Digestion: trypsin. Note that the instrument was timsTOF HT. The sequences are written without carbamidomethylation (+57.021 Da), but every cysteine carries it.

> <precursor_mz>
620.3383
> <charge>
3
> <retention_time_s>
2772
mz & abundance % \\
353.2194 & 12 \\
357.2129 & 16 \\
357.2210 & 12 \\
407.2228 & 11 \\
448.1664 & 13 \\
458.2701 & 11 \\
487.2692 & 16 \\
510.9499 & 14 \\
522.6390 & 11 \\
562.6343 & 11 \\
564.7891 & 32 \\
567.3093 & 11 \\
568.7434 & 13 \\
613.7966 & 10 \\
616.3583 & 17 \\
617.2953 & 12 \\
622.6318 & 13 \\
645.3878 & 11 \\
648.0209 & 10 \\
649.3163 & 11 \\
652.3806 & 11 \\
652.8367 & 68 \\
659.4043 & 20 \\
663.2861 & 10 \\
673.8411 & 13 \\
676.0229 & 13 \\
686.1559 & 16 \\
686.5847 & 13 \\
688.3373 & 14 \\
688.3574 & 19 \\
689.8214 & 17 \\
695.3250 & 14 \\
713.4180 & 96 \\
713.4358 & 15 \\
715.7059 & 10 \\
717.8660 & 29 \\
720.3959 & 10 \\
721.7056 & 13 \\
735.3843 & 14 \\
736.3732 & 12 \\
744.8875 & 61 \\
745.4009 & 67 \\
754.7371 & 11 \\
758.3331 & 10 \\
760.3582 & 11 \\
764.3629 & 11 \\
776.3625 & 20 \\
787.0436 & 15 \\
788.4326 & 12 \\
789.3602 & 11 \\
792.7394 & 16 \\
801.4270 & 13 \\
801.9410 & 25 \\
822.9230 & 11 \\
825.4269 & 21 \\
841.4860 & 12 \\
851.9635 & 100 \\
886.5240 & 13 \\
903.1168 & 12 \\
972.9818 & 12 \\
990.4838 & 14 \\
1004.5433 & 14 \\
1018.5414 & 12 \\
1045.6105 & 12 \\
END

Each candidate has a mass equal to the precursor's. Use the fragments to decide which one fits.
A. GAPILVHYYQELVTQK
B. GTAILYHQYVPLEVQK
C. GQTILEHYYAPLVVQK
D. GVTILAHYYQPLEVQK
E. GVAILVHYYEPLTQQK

(D)

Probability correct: 99%
Interpreted peaks: 851.9635 y14^2; 713.4180 y6; 652.8367 y10^2; 744.8875 y12^2; 564.7891 b10-H2O^2; 688.3574 y11^2; 616.3583 y5; 357.2129 y6^2; 1004.5433 y8; 801.4270 y13^2; 841.4860 y7; 736.3732 y12-NH3^2; 1018.5414 b9; 353.2194 b4-H2O